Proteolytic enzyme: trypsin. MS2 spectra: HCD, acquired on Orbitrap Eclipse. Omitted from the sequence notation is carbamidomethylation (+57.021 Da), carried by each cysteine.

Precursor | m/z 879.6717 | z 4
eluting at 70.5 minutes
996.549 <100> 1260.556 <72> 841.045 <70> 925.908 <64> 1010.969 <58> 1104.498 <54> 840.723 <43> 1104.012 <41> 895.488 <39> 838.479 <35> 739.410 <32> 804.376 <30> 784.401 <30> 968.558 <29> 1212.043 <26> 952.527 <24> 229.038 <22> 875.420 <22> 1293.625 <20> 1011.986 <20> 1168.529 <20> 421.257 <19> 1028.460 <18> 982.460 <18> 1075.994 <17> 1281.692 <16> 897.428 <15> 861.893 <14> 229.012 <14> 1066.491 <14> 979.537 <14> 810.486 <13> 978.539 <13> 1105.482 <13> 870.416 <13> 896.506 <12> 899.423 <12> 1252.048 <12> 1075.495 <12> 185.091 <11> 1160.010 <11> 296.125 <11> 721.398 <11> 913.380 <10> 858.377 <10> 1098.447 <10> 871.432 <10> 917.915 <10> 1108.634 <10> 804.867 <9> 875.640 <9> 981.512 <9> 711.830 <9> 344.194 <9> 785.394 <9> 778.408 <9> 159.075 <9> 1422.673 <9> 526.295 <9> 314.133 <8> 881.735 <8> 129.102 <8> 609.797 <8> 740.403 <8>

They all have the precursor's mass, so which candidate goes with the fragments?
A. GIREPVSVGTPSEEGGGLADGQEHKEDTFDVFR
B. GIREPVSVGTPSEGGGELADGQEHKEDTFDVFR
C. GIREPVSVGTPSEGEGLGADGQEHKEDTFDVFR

GIREPVSVGTPSEGEGLGADGQEHKEDTFDVFR, labeled C. Count of matched b and y ions: 20 for A, 19 for B and 22 for C.

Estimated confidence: 99%
Peaks accounted for: 996.55 b10, 1260.56 y23^2, 925.91 y16^2, 1010.97 y18^2, 840.72 y23^3, 1104.01 y20^2, 895.49 b9, 838.48 b8, 739.41 b7, 804.38 y13^2, 784.40 y6, 968.56 a10, 1212.04 y22^2, 875.42 precursor-17^4, 1293.63 y10, 1168.53 y21^2, 421.26 y3, 1028.46 y8, 982.46 y17^2, 1075.99 y19^2 iso1, 861.89 y14^2, 1066.49 y19-18^2, 979.54 b10-17, 810.49 a8, 978.54 b10-18, 899.42 y7, 1252.05 y23-17^2, 1075.50 y19^2, 185.09 int PS, 1160.01 y21-17^2, 296.13 int PSE-18, 721.40 b7-18, 711.83 y11^2, 159.08 int GT, 1422.67 y11, 314.13 int PSE